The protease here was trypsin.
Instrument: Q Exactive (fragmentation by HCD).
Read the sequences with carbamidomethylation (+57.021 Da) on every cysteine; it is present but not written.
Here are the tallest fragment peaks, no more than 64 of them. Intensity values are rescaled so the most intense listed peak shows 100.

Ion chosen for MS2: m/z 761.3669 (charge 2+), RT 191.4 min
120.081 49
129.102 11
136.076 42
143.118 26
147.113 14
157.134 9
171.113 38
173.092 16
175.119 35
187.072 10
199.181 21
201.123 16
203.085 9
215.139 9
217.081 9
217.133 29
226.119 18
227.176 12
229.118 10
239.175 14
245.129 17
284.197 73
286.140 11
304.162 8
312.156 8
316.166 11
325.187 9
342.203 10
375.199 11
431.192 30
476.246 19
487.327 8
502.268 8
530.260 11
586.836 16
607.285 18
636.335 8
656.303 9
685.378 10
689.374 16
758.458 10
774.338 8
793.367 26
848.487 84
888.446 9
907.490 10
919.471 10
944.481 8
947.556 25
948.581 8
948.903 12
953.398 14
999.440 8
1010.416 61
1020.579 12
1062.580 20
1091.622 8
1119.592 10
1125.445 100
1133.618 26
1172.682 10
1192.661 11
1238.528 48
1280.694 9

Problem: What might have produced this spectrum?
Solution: GLLLDGCWMTAER
Certainty: 0.99
Not ruled out: -

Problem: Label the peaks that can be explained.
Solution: 143.118 [a2]; 171.113 [b2]; 175.119 [y1]; 284.197 [b3]; 286.140 [int LDG]; 304.162 [y2]; 342.203 [int LLD]; 375.199 [y3]; 476.246 [y4]; 607.285 [y5]; 793.367 [y6]; 953.398 [y7]; 1010.416 [y8]; 1125.445 [y9]; 1238.528 [y10]
Likely also present: GSPFADVPYTINLK (2+, m/z 761.40): 147.113 [y1]; 487.327 [y4]; 848.487 [y7]; 947.556 [y8]; 1062.580 [y9]; 1133.618 [y10]; 1280.694 [y11]